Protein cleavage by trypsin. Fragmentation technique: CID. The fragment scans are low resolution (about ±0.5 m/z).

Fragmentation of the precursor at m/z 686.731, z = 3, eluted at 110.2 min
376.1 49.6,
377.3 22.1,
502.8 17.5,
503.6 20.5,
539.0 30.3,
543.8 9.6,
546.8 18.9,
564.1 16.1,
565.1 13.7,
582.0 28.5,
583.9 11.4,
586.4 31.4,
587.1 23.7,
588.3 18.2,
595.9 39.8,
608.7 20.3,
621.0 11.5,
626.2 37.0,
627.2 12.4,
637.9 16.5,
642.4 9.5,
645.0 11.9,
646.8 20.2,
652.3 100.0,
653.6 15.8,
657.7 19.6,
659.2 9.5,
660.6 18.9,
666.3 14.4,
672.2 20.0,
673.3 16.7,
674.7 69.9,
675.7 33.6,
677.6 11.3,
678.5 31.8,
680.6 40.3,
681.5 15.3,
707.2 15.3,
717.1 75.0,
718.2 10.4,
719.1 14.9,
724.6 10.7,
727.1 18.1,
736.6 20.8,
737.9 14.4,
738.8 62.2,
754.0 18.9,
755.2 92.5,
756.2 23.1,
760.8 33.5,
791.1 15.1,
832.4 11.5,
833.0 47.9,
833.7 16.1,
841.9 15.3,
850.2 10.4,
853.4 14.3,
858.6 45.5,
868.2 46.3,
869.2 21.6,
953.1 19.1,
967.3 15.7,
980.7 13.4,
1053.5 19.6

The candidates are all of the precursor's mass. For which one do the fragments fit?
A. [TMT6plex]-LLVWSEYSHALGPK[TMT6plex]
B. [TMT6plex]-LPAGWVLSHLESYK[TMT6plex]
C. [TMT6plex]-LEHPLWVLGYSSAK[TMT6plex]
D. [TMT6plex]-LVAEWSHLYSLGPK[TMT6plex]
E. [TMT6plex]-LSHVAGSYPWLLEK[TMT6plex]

B = [TMT6plex]-LPAGWVLSHLESYK[TMT6plex]. A count of matched b and y ions gives 5 for A, 16 for B, 8 for C, 5 for D and 5 for E.

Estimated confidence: secure
Ion assignments: {"y1": 376.1, "y2": 539.0, "y3": 626.2, "y4": 755.2, "y5": 868.2, "y7²⁺": 546.8, "y13²⁺": 858.6, "b6": 853.4, "b8": 1053.5, "b9²⁺": 595.9, "b10²⁺": 652.3, "b11²⁺": 717.1, "b12²⁺": 760.8, "b13²⁺": 841.9, "b13-H2O²⁺": 833.0, "parent-H2O³⁺": 680.6, "y3 isotope": 627.2, "y4 isotope": 756.2, "y5 isotope": 869.2}